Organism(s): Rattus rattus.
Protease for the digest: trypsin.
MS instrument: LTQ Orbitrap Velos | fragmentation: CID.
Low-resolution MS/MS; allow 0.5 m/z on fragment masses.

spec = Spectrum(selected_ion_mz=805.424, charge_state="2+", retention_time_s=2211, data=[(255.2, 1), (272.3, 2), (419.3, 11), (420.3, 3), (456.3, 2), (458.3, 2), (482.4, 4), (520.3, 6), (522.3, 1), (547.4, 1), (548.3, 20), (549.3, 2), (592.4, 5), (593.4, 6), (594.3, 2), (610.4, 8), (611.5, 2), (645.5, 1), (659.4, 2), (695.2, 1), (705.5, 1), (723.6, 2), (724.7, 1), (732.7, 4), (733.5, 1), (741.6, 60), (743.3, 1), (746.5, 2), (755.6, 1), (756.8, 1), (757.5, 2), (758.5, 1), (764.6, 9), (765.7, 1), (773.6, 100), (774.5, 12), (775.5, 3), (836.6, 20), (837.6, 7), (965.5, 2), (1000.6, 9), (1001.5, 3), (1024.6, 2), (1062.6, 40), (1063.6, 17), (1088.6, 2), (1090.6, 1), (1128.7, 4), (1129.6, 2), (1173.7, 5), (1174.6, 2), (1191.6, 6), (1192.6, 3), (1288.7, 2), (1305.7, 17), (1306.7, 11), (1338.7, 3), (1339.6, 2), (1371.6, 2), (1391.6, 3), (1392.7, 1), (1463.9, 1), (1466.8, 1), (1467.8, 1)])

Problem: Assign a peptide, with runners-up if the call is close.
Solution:
1. (+304.21)-NEPEPEQPIPR, 99%

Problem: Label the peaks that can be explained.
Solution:
- 1062.6: y9+
- 836.6: y7+
- 548.3: b2+
- 1063.6: y9+ isotope
- 419.3: b1+
- 1000.6: b6+
- 610.4: y5+
- 837.6: y7+ isotope
- 520.3: a2+
- 1191.6: y10+
- 593.4: y5-NH3+
- 592.4: y5-H2O+
- 1173.7: y10-H2O+
- 482.4: y4+
- 1128.7: b7+
- 1001.5: b6+ isotope
- 1192.6: y10+ isotope
- 420.3: b1+ isotope
- 1338.7: b9+
- 611.5: y5+ isotope
- 746.5: a4+
- 549.3: b2+ isotope
- 272.3: y2+
- 1129.6: b7+ isotope
- 594.3: y5-NH3+ isotope
- 1339.6: b9+ isotope